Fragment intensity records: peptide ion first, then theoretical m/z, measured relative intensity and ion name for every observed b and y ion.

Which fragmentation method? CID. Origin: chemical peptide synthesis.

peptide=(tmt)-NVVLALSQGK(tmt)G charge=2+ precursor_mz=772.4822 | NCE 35
344.213 40 b(1)
433.297 14 y(2)
443.282 67 b(2)
445.269 4 y(7)^2
490.319 31 y(3)
501.811 3 y(8)^2
542.350 96 b(3)
551.345 3 y(9)^2
600.879 13 y(10)^2
618.377 27 y(4)
655.434 67 b(4)
705.409 72 y(5)
726.471 100 b(5)
734.966 78 b(10)^2
818.493 51 y(6)
839.555 39 b(6)
889.530 65 y(7)
926.587 20 b(7)
1002.615 66 y(8)
1054.646 10 b(8)
1101.683 51 y(9)
1111.667 7 b(9)
1200.751 17 y(10)

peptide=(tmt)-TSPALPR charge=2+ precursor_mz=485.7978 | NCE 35
175.119 20 y(1)
272.172 15 y(2)
331.218 14 b(1)
385.256 28 y(3)
418.250 21 b(2)
456.293 3 y(4)
553.346 32 y(5)
586.340 47 b(4)
640.378 30 y(6)
699.424 100 b(5)
796.477 10 b(6)

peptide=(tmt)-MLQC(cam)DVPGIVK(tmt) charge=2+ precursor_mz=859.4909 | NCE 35
361.211 14 b(1)
376.276 23 y(1)
474.295 13 b(2)
475.344 19 y(2)
588.428 4 y(3)
602.353 17 b(3)
645.450 6 y(4)
742.502 100 y(5)
762.384 7 b(4)
841.571 60 y(6)
877.411 99 b(5)
956.598 7 y(7)
976.479 66 b(6)
1073.532 2 b(7)
1116.628 15 y(8)
1130.554 5 b(8)
1243.638 14 b(9)
1244.687 18 y(9)
1342.706 18 b(10)
1357.771 11 y(10)

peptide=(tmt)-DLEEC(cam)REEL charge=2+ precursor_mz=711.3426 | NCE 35
273.648 8 y(4)^2
345.197 47 b(1)
458.281 15 b(2)
516.753 30 b(6)^2
546.288 5 y(4)
581.274 34 b(7)^2
587.324 67 b(3)
645.795 100 b(8)^2
706.319 13 y(5)
716.366 26 b(4)
835.361 24 y(6)
876.397 16 b(5)
964.404 13 y(7)
1077.488 48 y(8)

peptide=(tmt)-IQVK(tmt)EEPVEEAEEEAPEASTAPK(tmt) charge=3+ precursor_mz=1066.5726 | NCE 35
376.276 6 y(1)
464.323 2 b(4)^2
471.313 2 b(2)
473.328 34 y(2)
515.293 10 y(8)^2
528.845 5 b(5)^2
544.366 9 y(3)
550.811 1 y(9)^2
593.366 7 b(6)^2
615.332 2 y(10)^2
641.892 2 b(7)^2
645.413 4 y(4)
679.854 2 y(11)^2
691.426 3 b(8)^2
732.445 16 y(5)
755.948 8 b(9)^2
803.482 10 y(6)
820.469 17 b(10)^2
855.988 15 b(11)^2
920.509 24 b(12)^2
927.639 4 b(4)
932.525 3 y(7)
958.470 1 y(16)^2
985.030 33 b(13)^2
1029.578 86 y(8)
1049.551 52 b(14)^2
1056.682 8 b(5)
1085.070 100 b(15)^2
1100.615 17 y(9)
1133.596 2 b(16)^2
1185.724 9 b(6)
1198.118 13 b(17)^2
1229.657 6 y(10)
1233.636 31 b(18)^2
1277.152 10 b(19)^2
1314.668 1 y(20)^2
1327.676 6 b(20)^2
1358.700 6 y(11)
1363.195 25 b(21)^2
1364.203 10 y(21)^2
1381.846 3 b(8)
1428.232 4 y(22)^2
1487.743 3 y(12)
1510.888 4 b(9)
1558.780 2 y(13)
1639.931 2 b(10)
1687.822 2 y(14)
1840.010 2 b(12)

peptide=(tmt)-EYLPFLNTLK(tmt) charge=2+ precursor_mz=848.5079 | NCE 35
359.213 16 b(1)
376.276 13 y(1)
489.360 6 y(2)
522.276 47 b(2)
531.331 1 y(7)^2
590.407 7 y(3)
635.360 65 b(3)
704.450 14 y(4)
732.413 2 b(4)
817.534 9 y(5)
879.481 6 b(5)
964.603 6 y(6)
992.565 8 b(6)
1061.656 100 y(7)
1106.608 4 b(7)
1174.740 12 y(8)
1207.656 4 b(8)
1320.740 5 b(9)
1337.803 11 y(9)

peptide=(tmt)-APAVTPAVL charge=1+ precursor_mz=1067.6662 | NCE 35
301.207 3 b(1)
398.260 2 b(2)
399.260 8 y(4)
469.297 17 b(3)
500.308 4 y(5)
568.366 47 b(4)
669.413 100 b(5)
670.413 3 y(7)
767.466 39 y(8)
837.503 26 b(7)
936.572 75 b(8)

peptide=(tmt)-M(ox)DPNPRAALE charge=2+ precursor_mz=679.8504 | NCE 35
377.206 1 b(1)
478.745 2 b(6)^2
491.751 3 y(9)^2
492.233 53 b(2)
549.782 1 b(8)^2
606.324 7 b(9)^2
656.373 3 y(6)
703.328 2 b(4)
867.468 100 y(8)
982.495 2 y(9)

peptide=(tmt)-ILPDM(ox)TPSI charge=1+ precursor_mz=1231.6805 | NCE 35
343.254 2 b(1)
417.234 2 y(4)
456.338 40 b(2)
553.391 1 b(3)
668.418 100 b(4)
776.349 49 y(7)
815.453 16 b(5)
889.434 44 y(8)
916.501 65 b(6)
1013.554 2 b(7)
1100.586 13 b(8)

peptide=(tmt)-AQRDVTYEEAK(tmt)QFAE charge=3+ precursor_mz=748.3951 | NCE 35
293.187 11 b(3)^2
301.207 7 b(1)
350.701 78 b(4)^2
400.235 7 b(5)^2
429.266 26 b(2)
450.759 7 b(6)^2
494.225 4 y(4)
532.290 26 b(7)^2
585.367 7 b(3)
596.812 70 b(8)^2
661.333 100 b(9)^2
696.852 26 b(10)^2
799.462 7 b(5)
851.482 41 y(5)
875.480 56 b(11)^2
900.510 11 b(6)
907.960 4 y(13)^2
922.520 67 y(6)
939.510 89 b(12)^2
971.989 19 y(14)^2
1013.044 15 b(13)^2
1048.562 19 b(14)^2
1051.562 44 y(7)
1063.573 7 b(7)
1180.605 15 y(8)
1192.616 11 b(8)
1321.659 11 b(9)
1343.668 7 y(9)
1392.696 7 b(10)
1444.716 4 y(10)
1543.784 15 y(11)